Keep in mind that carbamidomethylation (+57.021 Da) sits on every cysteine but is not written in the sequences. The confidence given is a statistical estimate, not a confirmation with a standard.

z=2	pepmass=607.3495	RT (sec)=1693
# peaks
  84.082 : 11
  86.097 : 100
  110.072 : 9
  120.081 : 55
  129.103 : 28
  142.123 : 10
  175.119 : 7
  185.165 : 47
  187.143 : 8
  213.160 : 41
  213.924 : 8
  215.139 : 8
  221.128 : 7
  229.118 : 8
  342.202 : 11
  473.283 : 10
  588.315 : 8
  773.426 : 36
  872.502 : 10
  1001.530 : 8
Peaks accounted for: y1+ at 175.119 | y5+ at 473.283 | y6+ at 588.315 | y8+ at 773.426 | y9+ at 872.502 | y10+ at 1001.530 | b2+ at 213.160 | b3+ at 342.202 | a2+ at 185.165 | int(VE) at 229.118 | imm(K-NH3) at 84.082 | imm(L/I) at 86.097
What it could be:
  LVEVGKDVAAGR	99%
Error: +1.5 ppm
Share of listed intensity explained: 69%
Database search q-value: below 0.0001
Measured neutral mass: 1212.684 Da

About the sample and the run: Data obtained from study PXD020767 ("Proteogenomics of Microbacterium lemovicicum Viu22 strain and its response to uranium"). The sample comes from Microbacterium sp. LEw-1055. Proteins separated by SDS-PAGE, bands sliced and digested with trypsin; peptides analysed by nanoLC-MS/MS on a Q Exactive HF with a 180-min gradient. Recorded for this sample: strain: Viu22. Protease: trypsin. Instrument = Q Exactive HF.